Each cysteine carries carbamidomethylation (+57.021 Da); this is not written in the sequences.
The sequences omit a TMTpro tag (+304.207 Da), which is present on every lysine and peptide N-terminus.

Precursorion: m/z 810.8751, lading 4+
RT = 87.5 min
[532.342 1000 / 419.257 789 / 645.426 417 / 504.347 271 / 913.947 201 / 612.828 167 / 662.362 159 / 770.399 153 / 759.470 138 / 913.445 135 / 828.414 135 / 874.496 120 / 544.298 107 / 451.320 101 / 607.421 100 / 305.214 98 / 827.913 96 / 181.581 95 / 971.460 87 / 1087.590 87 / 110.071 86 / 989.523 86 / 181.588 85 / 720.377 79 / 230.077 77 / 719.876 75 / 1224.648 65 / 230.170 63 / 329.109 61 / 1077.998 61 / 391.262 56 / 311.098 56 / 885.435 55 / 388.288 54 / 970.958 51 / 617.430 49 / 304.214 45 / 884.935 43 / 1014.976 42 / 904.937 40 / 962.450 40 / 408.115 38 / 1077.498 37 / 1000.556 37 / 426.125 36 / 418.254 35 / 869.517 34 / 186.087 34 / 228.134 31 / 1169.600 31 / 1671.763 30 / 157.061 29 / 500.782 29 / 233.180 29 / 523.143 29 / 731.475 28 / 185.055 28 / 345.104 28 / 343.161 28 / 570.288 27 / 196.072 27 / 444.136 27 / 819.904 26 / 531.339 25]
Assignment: NILNDDGS(ph)SDGNDTDVHSMFDRK - 50%; alternatively NILNDDGSS(ph)DGNDTDVHSMFDRK - 45%
Too few site-determining ions to place the modification firmly.
Source protein: cAMP-dependent protein kinase regulatory subunit (PF3D7_1223100, Q7KQK0) | Protein's organism: Plasmodium falciparum
Identified fragments under the best match:
immonium H: 110.071
LN internal: 228.134
ND internal: 230.077
y2 2+: 304.214
tag ion: 305.214
LND internal: 343.161
NDD internal: 345.104
a1: 391.262
b1: 419.257
y1: 451.320
y5 2+: 500.782
a2: 504.347
b2: 532.342
y6 2+: 544.298
y2: 607.421
y7 2+: 612.828
a3: 617.430
b3: 645.426
y8 2+: 662.362
y9 2+: 719.876
y9 2+ iso1: 720.377
a4: 731.475
b4: 759.470
y10 2+: 770.399
y11 2+: 827.913
y11 2+ iso1: 828.414
y4: 869.517
b5: 874.496
y12 2+: 884.935
y12 2+ iso1: 885.435
y13-NH3 2+: 904.937
y13 2+: 913.445
y13 2+ iso1: 913.947
y14-NH3 2+: 962.450
y14 2+: 970.958
y14 2+ iso1: 971.460
b6: 989.523
y5: 1000.556
y17-H3PO4 2+: 1077.498
y17-H3PO4 2+ iso1: 1077.998
y6: 1087.590
y7: 1224.648

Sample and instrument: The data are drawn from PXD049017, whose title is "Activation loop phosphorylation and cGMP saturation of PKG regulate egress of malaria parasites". Material from Plasmodium falciparum 3D7 was analysed. The sample: strain: 3D7; material: schizonts; treatment: compound 2 for 2 h then washout for 15 min; extract: phosphopeptides (SMOAC TiO2 and Fe-NTA), high pH reversed-phase fraction; tmt mix: PKG-GFP control, pkg T695A and pkg T695E lines (rapamycin treated), 3 biological x 2 technical replicates; fraction: 4. Proteins were subjected to digestion with trypsin. MS2 spectra: HCD, acquired on Orbitrap Eclipse.